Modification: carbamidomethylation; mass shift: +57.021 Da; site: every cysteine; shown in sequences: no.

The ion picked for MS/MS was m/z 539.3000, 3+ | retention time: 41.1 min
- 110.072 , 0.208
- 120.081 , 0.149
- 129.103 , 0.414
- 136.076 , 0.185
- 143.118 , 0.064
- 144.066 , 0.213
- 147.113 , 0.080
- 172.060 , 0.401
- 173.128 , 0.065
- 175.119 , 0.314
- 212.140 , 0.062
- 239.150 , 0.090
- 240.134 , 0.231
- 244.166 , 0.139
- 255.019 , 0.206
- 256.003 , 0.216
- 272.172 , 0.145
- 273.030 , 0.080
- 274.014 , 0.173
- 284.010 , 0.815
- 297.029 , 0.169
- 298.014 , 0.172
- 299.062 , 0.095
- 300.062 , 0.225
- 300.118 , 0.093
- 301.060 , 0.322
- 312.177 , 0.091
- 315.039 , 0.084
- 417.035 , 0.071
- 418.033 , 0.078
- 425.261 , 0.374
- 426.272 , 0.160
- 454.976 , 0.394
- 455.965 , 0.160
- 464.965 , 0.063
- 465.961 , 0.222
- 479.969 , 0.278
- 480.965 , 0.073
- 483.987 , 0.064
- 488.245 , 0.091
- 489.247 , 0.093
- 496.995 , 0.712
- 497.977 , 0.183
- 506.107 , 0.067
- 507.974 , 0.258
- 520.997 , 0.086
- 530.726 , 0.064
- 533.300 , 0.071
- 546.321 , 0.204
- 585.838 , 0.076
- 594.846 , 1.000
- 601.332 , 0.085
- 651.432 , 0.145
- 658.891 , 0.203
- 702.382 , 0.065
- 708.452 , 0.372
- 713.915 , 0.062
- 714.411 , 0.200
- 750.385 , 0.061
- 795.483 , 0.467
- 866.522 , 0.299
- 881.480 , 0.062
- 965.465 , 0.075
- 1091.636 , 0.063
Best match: [Acetyl]-EQKPPQASGLLLHR [99%]
Molecular formula: C71H118N22O21
Calculated mass: 1614.8842 Da
Share of listed intensity explained: 40%
Bond coverage: 11 of 13
Protein: NUAK family SNF1-like kinase 2 (NUAK2, Q9H093)
Neutral mass: 1614.878 Da
Peak labels:
594.85	y11++
795.48	y7+
172.06	b1+
425.26	y3+
708.45	y6+
175.12	y1+
866.52	y8+
144.07	a1+
110.07	immonium H
546.32	y10++
658.89	y12++
714.41	y13-NH3++
651.43	y5+
300.12	b2+
312.18	y2+
585.84	y11-H2O++
965.47	b9+
533.30	precursor-H2O+++
1091.64	y10+
713.92	y13-H2O++
750.39	b6+

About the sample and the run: Taxonomy: Homo sapiens. Protease: trypsin. MS/MS fragmentation: HCD.